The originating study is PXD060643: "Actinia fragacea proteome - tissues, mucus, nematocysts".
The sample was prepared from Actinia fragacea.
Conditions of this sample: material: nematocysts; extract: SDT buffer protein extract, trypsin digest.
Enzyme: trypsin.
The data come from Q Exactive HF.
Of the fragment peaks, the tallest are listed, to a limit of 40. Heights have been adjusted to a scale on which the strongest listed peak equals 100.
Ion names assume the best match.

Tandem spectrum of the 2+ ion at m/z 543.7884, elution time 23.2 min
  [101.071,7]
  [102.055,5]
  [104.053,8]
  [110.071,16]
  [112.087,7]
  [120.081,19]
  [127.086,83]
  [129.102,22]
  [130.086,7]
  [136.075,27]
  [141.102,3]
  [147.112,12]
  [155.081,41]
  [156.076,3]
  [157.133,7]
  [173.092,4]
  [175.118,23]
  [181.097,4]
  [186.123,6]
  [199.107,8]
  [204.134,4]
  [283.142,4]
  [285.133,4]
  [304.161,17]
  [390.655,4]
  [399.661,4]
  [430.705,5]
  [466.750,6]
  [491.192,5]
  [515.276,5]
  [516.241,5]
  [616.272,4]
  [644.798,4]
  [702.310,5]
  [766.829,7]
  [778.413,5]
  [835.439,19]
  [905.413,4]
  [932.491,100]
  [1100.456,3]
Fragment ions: y(1) (175.118), y(7) (778.413), y(8) (835.439), y(9) (932.491), y(9)++ (466.750), y(10)++ (515.276), b(2) (155.081), a(2) (127.086), immonium Q (101.071), immonium R-NH3 (112.087), immonium Y (136.075)
Proposed sequence: GPPGGGVQYVR 0.99
Share of listed intensity explained: 62%
Bonds covered: 5 of 10
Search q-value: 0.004
Observed mass: 1085.562 Da